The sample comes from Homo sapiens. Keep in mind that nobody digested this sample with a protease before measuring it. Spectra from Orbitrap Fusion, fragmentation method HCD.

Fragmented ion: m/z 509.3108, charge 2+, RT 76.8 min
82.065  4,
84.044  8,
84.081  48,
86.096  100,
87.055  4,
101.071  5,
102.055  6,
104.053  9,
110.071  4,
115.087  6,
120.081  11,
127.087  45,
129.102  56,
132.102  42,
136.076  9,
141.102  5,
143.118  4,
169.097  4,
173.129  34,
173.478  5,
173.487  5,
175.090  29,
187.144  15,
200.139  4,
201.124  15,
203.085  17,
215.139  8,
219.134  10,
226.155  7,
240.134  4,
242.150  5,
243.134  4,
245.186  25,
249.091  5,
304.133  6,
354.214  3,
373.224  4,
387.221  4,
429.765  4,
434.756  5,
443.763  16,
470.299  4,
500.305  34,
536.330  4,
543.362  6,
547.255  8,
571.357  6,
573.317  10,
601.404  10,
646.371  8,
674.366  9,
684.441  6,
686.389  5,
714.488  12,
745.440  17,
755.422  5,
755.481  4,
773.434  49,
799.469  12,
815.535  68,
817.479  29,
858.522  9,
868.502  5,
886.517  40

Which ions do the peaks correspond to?
y1 +L 132.102, y2 +L 245.186, y5 +RTV 601.404, y6 +L 714.488, y7 +T 815.535, b2 +AM 203.085, b3 +T 304.133, b5 +LR 573.317, b6 +T 674.366, b7 +V 773.434, b7++ 387.221, b8 +L 886.517, b8++ 443.763, b7-H2O 755.422, b8-H2O 868.502, b8-H2O++ 434.756, a2 175.090, a6 646.371, a7 745.440, a8 858.522, precursor-H2O++ 500.305, int. TV-CO 173.129, int. TL-CO 187.144, int. TV 201.124, int. TL 215.139, imm L/I 86.096, imm M 104.053

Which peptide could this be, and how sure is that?
1. AMTLRTVLL - very high

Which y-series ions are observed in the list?
y1, y2, y5, y6 and y7.

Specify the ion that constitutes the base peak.
m/z 86.096 is assigned as imm L/I, that is, the immonium ion of leucine or isoleucine.